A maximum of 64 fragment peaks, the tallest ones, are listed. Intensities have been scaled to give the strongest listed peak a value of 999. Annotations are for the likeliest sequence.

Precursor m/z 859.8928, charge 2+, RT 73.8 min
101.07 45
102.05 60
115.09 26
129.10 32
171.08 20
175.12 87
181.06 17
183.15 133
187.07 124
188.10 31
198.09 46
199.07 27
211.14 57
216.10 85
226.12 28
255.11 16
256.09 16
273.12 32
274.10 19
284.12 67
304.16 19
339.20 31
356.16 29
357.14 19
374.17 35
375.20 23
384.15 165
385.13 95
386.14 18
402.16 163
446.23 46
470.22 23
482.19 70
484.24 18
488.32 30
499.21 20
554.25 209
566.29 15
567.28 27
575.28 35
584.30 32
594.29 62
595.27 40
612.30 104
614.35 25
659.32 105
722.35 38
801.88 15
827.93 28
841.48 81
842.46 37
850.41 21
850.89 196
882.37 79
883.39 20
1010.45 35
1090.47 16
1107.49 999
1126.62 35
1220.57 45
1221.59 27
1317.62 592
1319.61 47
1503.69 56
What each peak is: 101.07 [a(1)]; 102.05 [imm E]; 175.12 [y(1)]; 183.15 [int(PL-CO)]; 187.07 [int(GE)]; 188.10 [a(2)]; 198.09 [b(2)-H2O]; 199.07 [b(2)-NH3]; 211.14 [int(PL)]; 216.10 [b(2)]; 226.12 [int(PQ)]; 255.11 [b(3)-H2O]; 256.09 [b(3)-NH3]; 273.12 [b(3)]; 274.10 [int(SGE)]; 284.12 [int(GEP)]; 304.16 [y(2)]; 339.20 [int(LPQ)]; 374.17 [a(4)]; 375.20 [y(3)]; 384.15 [b(4)-H2O]; 385.13 [b(4)-NH3]; 402.16 [b(4)]; 446.23 [y(4)]; 482.19 [b(5)-NH3]; 499.21 [b(5)]; 554.25 [y(9)++]; 575.28 [y(5)]; 584.30 [a(6)]; 594.29 [b(6)-H2O]; 595.27 [b(6)-NH3]; 612.30 [b(6)]; 659.32 [y(11)++]; 722.35 [y(6)]; 850.89 [precursor-H2O++]; 882.37 [y(7)]; 1090.47 [y(9)-NH3]; 1107.49 [y(9)]; 1220.57 [y(10)]; 1317.62 [y(11)]; 1503.69 [y(13)]
Candidate peptides:
1. QSGEPLPQC[Carbamidomethyl]FEAAER | 99%
Elemental formula: C72H111N21O26S
Calculated mass: 1717.7730 Da
Precursor mass error: -1.1 ppm
Explained intensity: 87%
Bond coverage: 12 of 14
Source protein: Dihydroxyacetone kinase (dhaLp12, Q1M477)
Residues: 147-161
Order taken from the database: Q1-S2, P7-Q8

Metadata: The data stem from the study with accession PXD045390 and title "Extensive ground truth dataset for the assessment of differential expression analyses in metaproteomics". Digestion was done with trypsin. Spectra from Orbitrap Exploris 480, fragmentation method HCD.